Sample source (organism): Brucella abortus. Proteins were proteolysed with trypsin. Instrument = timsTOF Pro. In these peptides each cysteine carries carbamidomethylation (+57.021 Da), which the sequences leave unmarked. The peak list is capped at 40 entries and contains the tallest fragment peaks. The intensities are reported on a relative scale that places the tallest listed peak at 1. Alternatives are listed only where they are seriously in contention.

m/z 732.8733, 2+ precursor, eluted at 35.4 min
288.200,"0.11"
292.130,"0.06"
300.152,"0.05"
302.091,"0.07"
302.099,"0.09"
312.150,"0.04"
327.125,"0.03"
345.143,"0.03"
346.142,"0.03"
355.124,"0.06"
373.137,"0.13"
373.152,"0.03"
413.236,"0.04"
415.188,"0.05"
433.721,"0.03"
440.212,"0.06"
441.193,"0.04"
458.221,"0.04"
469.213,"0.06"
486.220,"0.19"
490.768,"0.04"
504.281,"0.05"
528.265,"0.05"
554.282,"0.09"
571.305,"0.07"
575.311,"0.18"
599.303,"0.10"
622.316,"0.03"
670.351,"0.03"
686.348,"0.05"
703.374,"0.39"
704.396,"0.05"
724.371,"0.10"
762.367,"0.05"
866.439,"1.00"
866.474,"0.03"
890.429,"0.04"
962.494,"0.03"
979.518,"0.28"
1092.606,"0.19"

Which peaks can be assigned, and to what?
y2 288.200
y4 504.281
y5 575.311
y6 703.374
y7 866.439
y7++ 433.721
y8 979.518
y9 1092.606
b4 373.137
b5 486.220
b6 599.303
b7 762.367
b8 890.429
y6-NH3 686.348
y8-NH3 962.494
b4-H2O 355.124
a4 345.143
a6 571.305
p-NH3++ 724.371
internal YQ 292.130
internal DGE 302.099

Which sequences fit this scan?
1. ADGELIYQATDLR	0.99

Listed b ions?
b4, b5, b6, b7 and b8.

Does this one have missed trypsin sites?
No.

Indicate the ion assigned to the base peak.
The peak at m/z 866.439 is the ion y7, which here means the last 7 residues (YQATDLR), charge 1+.